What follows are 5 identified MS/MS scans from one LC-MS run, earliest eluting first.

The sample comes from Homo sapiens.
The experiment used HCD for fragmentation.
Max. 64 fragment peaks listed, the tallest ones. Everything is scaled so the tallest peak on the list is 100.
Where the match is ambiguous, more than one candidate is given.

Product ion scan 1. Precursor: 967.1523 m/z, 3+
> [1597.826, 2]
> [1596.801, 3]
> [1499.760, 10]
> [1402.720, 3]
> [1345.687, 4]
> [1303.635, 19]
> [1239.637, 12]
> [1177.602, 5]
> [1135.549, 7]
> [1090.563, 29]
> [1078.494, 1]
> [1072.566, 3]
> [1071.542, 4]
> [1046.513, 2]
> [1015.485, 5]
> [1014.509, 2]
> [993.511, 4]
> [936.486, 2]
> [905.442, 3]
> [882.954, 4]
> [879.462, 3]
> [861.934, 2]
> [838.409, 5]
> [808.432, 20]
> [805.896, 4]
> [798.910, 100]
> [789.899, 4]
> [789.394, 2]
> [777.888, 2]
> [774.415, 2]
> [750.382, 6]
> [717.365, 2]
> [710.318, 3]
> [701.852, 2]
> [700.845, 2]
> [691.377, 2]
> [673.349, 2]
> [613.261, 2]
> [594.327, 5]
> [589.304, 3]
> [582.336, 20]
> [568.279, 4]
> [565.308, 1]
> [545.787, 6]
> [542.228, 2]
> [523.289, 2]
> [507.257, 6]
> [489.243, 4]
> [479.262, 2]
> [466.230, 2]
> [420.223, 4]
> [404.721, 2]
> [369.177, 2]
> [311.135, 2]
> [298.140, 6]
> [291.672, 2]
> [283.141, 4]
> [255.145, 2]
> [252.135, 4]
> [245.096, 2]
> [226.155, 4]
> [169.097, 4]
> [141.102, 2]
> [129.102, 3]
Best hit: PKPAEAPM(+15.99)PAEPAPPGPASPGGAPEPPAAAR
Assignment confidence: 0.99
Ion assignments: 141.102 -> internal-PA-CO | 169.097 -> internal-PA | 226.155 -> b2 | 245.096 -> internal-PM(+15.99) | 252.135 -> internal-PPG | 283.141 -> internal-PGGA | 291.672 -> y6^2+ | 298.140 -> internal-PAE | 369.177 -> internal-PAEA | 404.721 -> y8^2+ | 420.223 -> internal-PAPPG | 466.230 -> internal-PAEAP | 507.257 -> internal-PPGPAS | 523.289 -> b5 | 542.228 -> internal-PM(+15.99)PAE | 545.787 -> y12^2+ | 565.308 -> y6-NH3 | 568.279 -> b11^2+ | 582.336 -> y6 | 589.304 -> y13^2+ | 594.327 -> b6 | 613.261 -> internal-PAEAPM(+15.99) | 673.349 -> y15^2+ | 691.377 -> b7 | 700.845 -> b14^2+ | 701.852 -> y16^2+ | 750.382 -> y17^2+ | 774.415 -> b8-CH4SO | 777.888 -> b16^2+ | 789.899 -> y18-H2O^2+ | 798.910 -> y18^2+ | 808.432 -> y8 | 838.409 -> b8 | 861.934 -> b18^2+ | 879.462 -> y9 | 882.954 -> y20^2+ | 905.442 -> b19^2+ | 936.486 -> y10 | 993.511 -> y11 | 1046.513 -> b23^2+ | 1071.542 -> b11-CH4SO | 1072.566 -> y12-H2O | 1090.563 -> y12 | 1135.549 -> b11 | 1177.602 -> y13 | 1239.637 -> b13-CH4SO | 1303.635 -> b13 | 1345.687 -> y15 | 1402.720 -> y16 | 1499.760 -> y17 | 1596.801 -> y18

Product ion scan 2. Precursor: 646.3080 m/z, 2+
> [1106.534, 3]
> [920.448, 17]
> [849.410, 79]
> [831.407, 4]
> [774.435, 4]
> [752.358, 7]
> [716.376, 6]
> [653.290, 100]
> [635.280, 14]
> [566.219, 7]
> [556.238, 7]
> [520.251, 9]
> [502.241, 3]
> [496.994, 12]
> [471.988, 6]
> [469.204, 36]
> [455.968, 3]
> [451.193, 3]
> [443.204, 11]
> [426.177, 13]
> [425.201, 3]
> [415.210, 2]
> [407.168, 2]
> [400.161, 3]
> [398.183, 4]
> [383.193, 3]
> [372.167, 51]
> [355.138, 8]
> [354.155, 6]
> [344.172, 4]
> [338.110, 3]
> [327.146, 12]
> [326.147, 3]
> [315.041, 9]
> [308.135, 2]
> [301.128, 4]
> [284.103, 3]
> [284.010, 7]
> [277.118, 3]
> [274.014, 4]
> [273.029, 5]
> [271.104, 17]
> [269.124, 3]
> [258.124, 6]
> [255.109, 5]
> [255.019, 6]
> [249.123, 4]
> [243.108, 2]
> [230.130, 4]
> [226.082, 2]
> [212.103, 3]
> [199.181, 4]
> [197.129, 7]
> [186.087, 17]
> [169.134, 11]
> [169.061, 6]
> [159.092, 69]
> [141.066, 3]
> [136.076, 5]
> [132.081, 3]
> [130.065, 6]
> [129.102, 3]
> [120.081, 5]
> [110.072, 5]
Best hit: ANWAPVPSPTHD
Assignment confidence: 0.99
Ion assignments: 110.072 -> imm H | 159.092 -> imm W | 169.061 -> b2-NH3 | 169.134 -> internal-PV-CO | 186.087 -> b2 | 197.129 -> internal-PV | 230.130 -> internal-WA-CO | 258.124 -> internal-WA | 271.104 -> y2 | 301.128 -> internal-NW | 327.146 -> y6^2+ | 344.172 -> a3 | 354.155 -> b3-H2O | 355.138 -> b3-NH3 | 372.167 -> b3 | 383.193 -> internal-PSPT | 415.210 -> a4 | 426.177 -> b4-NH3 | 443.204 -> b4 | 451.193 -> y4-H2O | 469.204 -> y4 | 520.251 -> internal-PSPTH | 556.238 -> y5 | 635.280 -> y6-H2O | 653.290 -> y6 | 752.358 -> y7 | 831.407 -> y8-H2O | 849.410 -> y8 | 1106.534 -> y10

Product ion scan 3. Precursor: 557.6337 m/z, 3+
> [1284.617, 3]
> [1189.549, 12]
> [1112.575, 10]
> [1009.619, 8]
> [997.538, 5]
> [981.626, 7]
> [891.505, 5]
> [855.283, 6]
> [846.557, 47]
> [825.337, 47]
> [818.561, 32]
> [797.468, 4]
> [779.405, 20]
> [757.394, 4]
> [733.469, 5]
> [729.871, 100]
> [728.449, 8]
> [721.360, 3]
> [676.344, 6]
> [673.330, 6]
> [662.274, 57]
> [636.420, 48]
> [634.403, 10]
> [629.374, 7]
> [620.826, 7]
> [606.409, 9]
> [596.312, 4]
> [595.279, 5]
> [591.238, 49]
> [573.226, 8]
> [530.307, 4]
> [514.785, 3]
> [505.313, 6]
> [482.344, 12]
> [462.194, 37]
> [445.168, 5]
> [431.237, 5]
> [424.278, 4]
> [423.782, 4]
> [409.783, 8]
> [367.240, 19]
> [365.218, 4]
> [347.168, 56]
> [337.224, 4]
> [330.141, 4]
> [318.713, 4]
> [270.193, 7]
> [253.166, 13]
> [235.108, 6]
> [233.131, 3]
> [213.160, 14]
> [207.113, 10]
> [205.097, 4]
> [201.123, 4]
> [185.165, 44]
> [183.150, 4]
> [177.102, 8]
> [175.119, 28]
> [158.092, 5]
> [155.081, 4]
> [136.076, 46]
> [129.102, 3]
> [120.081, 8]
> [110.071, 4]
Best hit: LVLRPGPIYAEDGDR
Assignment confidence: 0.99
Ion assignments: 136.076 -> imm Y | 155.081 -> internal-PG | 158.092 -> y1-NH3 | 175.119 -> y1 | 185.165 -> a2 | 207.113 -> internal-YA-CO | 213.160 -> b2 | 235.108 -> internal-YA | 270.193 -> internal-LR | 318.713 -> b6^2+ | 330.141 -> y3-NH3 | 347.168 -> y3 | 365.218 -> internal-PGPI | 367.240 -> b7^2+ | 423.782 -> b8^2+ | 445.168 -> y4-NH3 | 462.194 -> y4 | 482.344 -> b4 | 505.313 -> b9^2+ | 573.226 -> y5-H2O | 591.238 -> y5 | 595.279 -> y11^2+ | 636.420 -> b6 | 662.274 -> y6 | 673.330 -> y12^2+ | 721.360 -> y13-NH3^2+ | 729.871 -> y13^2+ | 733.469 -> b7 | 779.405 -> y14^2+ | 818.561 -> a8 | 825.337 -> y7 | 846.557 -> b8 | 981.626 -> a9 | 1009.619 -> b9 | 1189.549 -> y11

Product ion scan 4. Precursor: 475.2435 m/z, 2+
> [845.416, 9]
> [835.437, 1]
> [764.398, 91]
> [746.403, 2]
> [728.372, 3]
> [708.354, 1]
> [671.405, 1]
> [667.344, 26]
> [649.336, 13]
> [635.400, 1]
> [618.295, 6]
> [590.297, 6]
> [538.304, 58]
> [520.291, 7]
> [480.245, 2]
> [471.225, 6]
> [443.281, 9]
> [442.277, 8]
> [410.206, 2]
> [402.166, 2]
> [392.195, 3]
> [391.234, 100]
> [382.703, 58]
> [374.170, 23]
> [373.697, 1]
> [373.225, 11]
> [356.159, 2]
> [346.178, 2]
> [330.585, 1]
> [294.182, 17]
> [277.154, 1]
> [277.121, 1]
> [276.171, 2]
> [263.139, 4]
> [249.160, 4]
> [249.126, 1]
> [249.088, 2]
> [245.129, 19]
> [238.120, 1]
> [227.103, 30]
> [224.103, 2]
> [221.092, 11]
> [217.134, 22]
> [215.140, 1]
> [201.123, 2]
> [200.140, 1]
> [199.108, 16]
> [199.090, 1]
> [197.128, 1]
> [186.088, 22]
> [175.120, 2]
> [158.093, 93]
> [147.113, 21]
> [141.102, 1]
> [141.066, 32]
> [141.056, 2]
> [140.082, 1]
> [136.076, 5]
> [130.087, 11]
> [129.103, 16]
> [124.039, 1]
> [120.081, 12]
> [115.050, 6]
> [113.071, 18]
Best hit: NAPEFPFK
Assignment confidence: 0.99
Ion assignments: 120.081 -> imm F | 129.103 -> y1-H2O | 130.087 -> y1-NH3 | 147.113 -> y1 | 158.093 -> a2 | 186.088 -> b2 | 199.108 -> internal-PE-CO | 217.134 -> internal-FP-CO | 227.103 -> internal-PE | 245.129 -> internal-FP | 249.126 -> internal-EF-CO | 276.171 -> y2-H2O | 277.121 -> internal-EF | 277.154 -> y2-NH3 | 294.182 -> y2 | 356.159 -> internal-PEF-H2O | 373.225 -> y3-H2O | 373.697 -> y6-H2O^2+ | 374.170 -> internal-PEF | 382.703 -> y6^2+ | 391.234 -> y3 | 392.195 -> internal-FPF | 471.225 -> internal-PEFP | 520.291 -> y4-H2O | 538.304 -> y4 | 618.295 -> internal-PEFPF | 649.336 -> y5-H2O | 667.344 -> y5 | 764.398 -> y6 | 835.437 -> y7

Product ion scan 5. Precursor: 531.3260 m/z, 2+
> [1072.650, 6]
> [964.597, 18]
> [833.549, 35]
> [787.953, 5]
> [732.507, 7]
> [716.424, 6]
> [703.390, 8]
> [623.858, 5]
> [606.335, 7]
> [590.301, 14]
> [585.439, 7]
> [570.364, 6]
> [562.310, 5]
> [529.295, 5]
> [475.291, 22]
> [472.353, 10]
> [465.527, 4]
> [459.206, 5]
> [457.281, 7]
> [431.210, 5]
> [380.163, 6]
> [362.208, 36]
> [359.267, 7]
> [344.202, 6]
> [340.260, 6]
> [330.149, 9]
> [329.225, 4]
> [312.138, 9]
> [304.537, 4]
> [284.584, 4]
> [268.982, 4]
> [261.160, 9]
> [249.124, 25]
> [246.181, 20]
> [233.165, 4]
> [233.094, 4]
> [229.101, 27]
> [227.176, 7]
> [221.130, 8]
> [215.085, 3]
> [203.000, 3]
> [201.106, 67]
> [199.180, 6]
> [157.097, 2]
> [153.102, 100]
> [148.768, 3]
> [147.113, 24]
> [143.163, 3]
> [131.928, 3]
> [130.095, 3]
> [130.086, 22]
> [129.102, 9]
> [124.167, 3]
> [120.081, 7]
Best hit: PMTFLLLVK
Assignment confidence: 0.99
Ion assignments: 120.081 -> imm F | 129.102 -> y1-H2O | 130.086 -> y1-NH3 | 147.113 -> y1 | 199.180 -> internal-LL-CO | 201.106 -> a2 | 221.130 -> internal-TF-CO | 227.176 -> internal-LL | 229.101 -> b2 | 233.165 -> internal-FL-CO | 246.181 -> y2 | 249.124 -> internal-TF | 261.160 -> internal-FL | 312.138 -> b3-H2O | 330.149 -> b3 | 340.260 -> internal-LLL | 359.267 -> y3 | 362.208 -> internal-TFL | 380.163 -> internal-MTF | 459.206 -> b4-H2O | 472.353 -> y4 | 475.291 -> internal-TFLL | 562.310 -> a5 | 585.439 -> y5 | 590.301 -> b5 | 703.390 -> b6 | 732.507 -> y6 | 833.549 -> y7 | 964.597 -> y8